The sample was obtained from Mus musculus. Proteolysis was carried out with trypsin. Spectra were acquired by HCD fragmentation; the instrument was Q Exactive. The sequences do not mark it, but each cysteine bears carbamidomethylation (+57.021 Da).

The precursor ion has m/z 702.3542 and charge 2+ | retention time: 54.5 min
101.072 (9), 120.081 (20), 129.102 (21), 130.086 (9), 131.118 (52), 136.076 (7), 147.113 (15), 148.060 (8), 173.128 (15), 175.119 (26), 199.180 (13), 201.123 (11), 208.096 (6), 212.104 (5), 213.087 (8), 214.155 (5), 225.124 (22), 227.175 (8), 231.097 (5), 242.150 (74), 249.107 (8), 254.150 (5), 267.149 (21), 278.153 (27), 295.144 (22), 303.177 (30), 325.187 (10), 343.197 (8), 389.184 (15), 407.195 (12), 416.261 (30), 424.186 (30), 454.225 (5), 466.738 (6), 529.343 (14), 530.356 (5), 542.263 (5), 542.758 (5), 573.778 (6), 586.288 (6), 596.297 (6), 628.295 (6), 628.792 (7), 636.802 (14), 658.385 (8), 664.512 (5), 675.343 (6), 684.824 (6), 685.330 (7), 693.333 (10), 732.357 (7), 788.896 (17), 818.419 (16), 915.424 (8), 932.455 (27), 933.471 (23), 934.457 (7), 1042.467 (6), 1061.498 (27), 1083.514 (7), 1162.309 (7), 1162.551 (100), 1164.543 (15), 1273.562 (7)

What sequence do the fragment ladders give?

Since the precursor at m/z 702.3542 has charge 2+, its neutral mass is 1402.694 Da.

Stepping through the y ions from the C-terminus, beginning from water plus a proton (19.018):
y1 175.119: +156.101 = R
y2 303.177: +128.058 = Q
y3 416.261: +113.084 = L/I
y4 529.343: +113.082 = L/I
y5 658.385: +129.042 = E
y6 818.419: +160.034 = C(+57.02)
y7 932.455: +114.036 = N
y8 1061.498: +129.043 = E
y9 1162.551: +101.053 = T
From the last y ion up to MH+: 241.15 = a gap that could be L/I + Q

b ions: N-terminus first, starting mass one proton (1.007):
b2 242.150: +241.143 = a gap that could be L/I + Q
b3 343.197: +101.047 = T
b5 586.288: +243.091 = a gap that could be D + Q, or E + N, or G + W

Reading, N- to C-terminus: [gap 241.143]TENCELLQR (unresolved stretches are given as masses). Leu and Ile weigh the same, so both are written L.

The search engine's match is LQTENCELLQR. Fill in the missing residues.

LQ weighs 241.143, for the gap of 241.143.
The whole peptide comes to 1402.687 Da, against 1402.694 measured.

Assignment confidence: confident, 99%
Marked peaks: y9 (1162.551); b2 (242.150); y3 (416.261); y2 (303.177); y7 (932.455); y8 (1061.498); y1 (175.119); b2-NH3 (225.124); y6 (818.419); y10-H2O^2+ (636.802); y4 (529.343); int LL-CO (199.180); b3-H2O (325.187); precursor-H2O^2+ (693.333); immonium Q (101.072); b3 (343.197); y7-NH3 (915.424); y5 (658.385); int TE-H2O (213.087); int LL (227.175); b9-H2O (1083.514); y10-NH3 (1273.562); y7^2+ (466.738); b5 (586.288); int TE (231.097); b4-H2O (454.225); a2 (214.155)